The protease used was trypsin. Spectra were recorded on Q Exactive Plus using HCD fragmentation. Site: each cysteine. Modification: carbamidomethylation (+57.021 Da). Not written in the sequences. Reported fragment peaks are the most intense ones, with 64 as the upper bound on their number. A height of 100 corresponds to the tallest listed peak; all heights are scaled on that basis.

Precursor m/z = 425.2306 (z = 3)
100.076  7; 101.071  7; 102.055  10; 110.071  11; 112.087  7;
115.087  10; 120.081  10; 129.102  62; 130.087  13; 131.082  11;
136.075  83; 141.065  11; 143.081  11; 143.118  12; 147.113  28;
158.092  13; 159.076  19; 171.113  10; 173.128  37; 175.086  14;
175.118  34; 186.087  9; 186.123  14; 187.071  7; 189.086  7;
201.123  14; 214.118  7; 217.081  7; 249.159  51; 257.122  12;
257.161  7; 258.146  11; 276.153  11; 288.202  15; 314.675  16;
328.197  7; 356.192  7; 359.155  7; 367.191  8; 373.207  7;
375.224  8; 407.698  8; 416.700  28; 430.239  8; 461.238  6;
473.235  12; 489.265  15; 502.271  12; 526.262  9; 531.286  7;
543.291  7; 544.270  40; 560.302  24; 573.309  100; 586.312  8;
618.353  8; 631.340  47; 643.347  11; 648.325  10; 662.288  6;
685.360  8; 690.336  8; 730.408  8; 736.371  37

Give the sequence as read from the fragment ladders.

In neutral form, the 3+ precursor at m/z 425.2306 has a mass of 1272.670 Da.

y series, read from the C-terminus, beginning at water plus a proton (19.018):
y1 147.113: +128.095 = K
y2 276.153: +129.040 = E
y3 375.224: +99.071 = V
y4 489.265: +114.041 = N
y5 560.302: +71.037 = A
y6 631.340: +71.038 = A
y7 730.408: +99.068 = V
Spacing between the final y ion and MH+: 543.27 = an unassigned stretch

b ions: N-terminus first, starting mass one proton (1.007):
b2 186.123: +185.116 = maybe G + K; order not shown
b? 473.235: +287.112 = maybe T + W; order not shown
b? 544.270: +71.035 = A

These steps get as far as [185.116 Da][287.112 Da]AVAANVEK, leaving the gaps open.

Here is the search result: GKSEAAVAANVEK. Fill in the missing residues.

185.116: GK, 185.116 by calculation
287.112: SEA, 287.112 by calculation
Calculated mass 1272.667 Da; observed 1272.670 Da.

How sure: 99%
Peak assignments:
147.113 y1
276.153 y2
375.224 y3
489.265 y4
560.302 y5
631.340 y6
730.408 y7
186.123 b2
473.235 b5
544.270 b6
129.102 y1-H2O
130.087 y1-NH3
258.146 y2-H2O
526.262 b6-H2O
257.122 int AAN
356.192 int VAAN
359.155 int SEAA
102.055 imm E